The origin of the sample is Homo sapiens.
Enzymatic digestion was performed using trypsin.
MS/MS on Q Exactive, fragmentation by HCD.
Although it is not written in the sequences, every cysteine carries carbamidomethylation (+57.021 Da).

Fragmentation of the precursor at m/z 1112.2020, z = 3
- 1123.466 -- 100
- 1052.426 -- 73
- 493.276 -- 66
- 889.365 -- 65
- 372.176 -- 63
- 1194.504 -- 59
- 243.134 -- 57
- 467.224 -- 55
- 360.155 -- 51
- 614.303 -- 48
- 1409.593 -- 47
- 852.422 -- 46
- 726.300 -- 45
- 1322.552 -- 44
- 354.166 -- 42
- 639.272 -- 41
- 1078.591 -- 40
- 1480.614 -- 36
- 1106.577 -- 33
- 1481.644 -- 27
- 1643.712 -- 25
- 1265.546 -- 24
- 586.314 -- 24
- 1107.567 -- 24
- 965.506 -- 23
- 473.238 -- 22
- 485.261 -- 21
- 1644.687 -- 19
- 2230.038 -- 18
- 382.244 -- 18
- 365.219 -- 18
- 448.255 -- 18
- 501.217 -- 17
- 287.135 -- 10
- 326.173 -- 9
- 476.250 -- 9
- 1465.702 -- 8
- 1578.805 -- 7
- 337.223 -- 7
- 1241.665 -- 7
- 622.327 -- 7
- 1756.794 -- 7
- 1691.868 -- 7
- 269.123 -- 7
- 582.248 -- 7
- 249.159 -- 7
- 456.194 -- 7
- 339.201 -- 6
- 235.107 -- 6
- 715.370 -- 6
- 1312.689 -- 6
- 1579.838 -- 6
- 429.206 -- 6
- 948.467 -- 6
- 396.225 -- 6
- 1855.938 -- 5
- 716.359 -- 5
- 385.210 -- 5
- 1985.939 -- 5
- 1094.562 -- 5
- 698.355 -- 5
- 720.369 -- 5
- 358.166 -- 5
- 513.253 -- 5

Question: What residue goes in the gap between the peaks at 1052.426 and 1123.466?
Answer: The spacing of 71.040 matches alanine (A), whose residue mass is 71.037.

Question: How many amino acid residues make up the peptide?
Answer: Residue count: 30.

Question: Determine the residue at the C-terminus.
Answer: It is arginine (R).

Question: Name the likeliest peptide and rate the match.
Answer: ELELEPGPLQPFDLLYASGAAAYYSGDYER
Estimated confidence: 0.99

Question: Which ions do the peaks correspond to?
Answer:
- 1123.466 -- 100 y9
- 1052.426 -- 73 y8
- 493.276 -- 66 int. PGPLQ
- 889.365 -- 65 y7
- 372.176 -- 63 b3
- 1194.504 -- 59 y10
- 243.134 -- 57 b2
- 467.224 -- 55 y3
- 360.155 -- 51 int. PFD
- 614.303 -- 48 b5
- 1409.593 -- 47 y13
- 852.422 -- 46 ?
- 726.300 -- 45 y6
- 1322.552 -- 44 y12
- 354.166 -- 42 b3-H2O
- 639.272 -- 41 y5
- 1078.591 -- 40 ?
- 1480.614 -- 36 y14
- 1106.577 -- 33 b10
- 1481.644 -- 27 ?
- 1643.712 -- 25 y15
- 1265.546 -- 24 y11
- 586.314 -- 24 ?
- 1107.567 -- 24 ?
- 965.506 -- 23 ?
- 473.238 -- 22 int. PFDL
- 485.261 -- 21 b4
- 1644.687 -- 19 ?
- 2230.038 -- 18 ?
- 382.244 -- 18 ?
- 365.219 -- 18 int. PGPL
- 448.255 -- 18 ?
- 501.217 -- 17 ?
- 287.135 -- 10 y2-NH3
- 326.173 -- 9 ?
- 476.250 -- 9 ?
- 1465.702 -- 8 b13
- 1578.805 -- 7 b14
- 337.223 -- 7 ?
- 1241.665 -- 7 ?
- 622.327 -- 7 ?
- 1756.794 -- 7 y16
- 1691.868 -- 7 b15
- 269.123 -- 7 ?
- 582.248 -- 7 y4
- 249.159 -- 7 ?
- 456.194 -- 7 ?
- 339.201 -- 6 int. PLQ
- 235.107 -- 6 int. YA
- 715.370 -- 6 ?
- 1312.689 -- 6 ?
- 1579.838 -- 6 ?
- 429.206 -- 6 ?
- 948.467 -- 6 ?
- 396.225 -- 6 int. GPLQ
- 1855.938 -- 5 ?
- 716.359 -- 5 ?
- 385.210 -- 5 ?
- 1985.939 -- 5 ?
- 1094.562 -- 5 ?
- 698.355 -- 5 ?
- 720.369 -- 5 ?
- 358.166 -- 5 ?
- 513.253 -- 5 ?

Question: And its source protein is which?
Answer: Prolyl 3-hydroxylase 2 (P3H2, Q8IVL5), residues 33 to 62.

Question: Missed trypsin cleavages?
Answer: No missed sites.

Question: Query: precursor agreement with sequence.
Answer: We calculate m/z 1112.1979, so the error is +3.7 ppm.

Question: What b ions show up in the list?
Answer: b2, b3, b4, b5, b10, b13, b14 and b15.